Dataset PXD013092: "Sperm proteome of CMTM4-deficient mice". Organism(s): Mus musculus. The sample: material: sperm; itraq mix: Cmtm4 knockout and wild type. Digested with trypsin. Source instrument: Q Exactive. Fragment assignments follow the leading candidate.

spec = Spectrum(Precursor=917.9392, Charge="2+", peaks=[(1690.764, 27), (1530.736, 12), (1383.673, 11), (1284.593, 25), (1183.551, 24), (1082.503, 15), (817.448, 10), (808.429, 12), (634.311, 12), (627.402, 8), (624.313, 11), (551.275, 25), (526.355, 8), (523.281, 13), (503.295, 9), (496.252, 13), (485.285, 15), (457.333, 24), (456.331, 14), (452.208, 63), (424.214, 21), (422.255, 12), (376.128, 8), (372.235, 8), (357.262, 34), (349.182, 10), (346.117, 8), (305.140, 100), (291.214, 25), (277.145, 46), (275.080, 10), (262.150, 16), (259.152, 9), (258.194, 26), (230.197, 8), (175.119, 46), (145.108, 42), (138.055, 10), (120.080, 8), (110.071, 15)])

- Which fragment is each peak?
  175.119 [y1 +R] | 262.150 [y2 +S] | 349.182 [y3 +S] | 496.252 [y4 +F] | 624.313 [y5 +Q] | 808.429 [y7 +AL] | 1082.503 [y9 +NC(+57.02)] | 1183.551 [y10 +T] | 1284.593 [y11 +T] | 1383.673 [y12 +V] | 1530.736 [y13 +F] | 305.140 [b1 +(+144.10)-C(+57.02)] | 452.208 [b2 +F] | 551.275 [b3 +V] | 634.311 [b4-H2O] | 277.145 [a1] | 424.214 [a2] | 523.281 [a3] | 275.080 [internal NC(+57.02)] | 346.117 [internal NC(+57.02)A] | 376.128 [internal TNC(+57.02)] | 120.080 [immonium F] | 145.108 [cleaved tag]

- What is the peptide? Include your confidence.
  (+144.10)-C(+57.02)FVTTNC(+57.02)ALQFSSR
Assignment confidence: secure
Other possibilities: none found

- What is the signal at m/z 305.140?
  The peak at m/z 305.140 is the ion b1, which here means the first residue (C), charge 1+.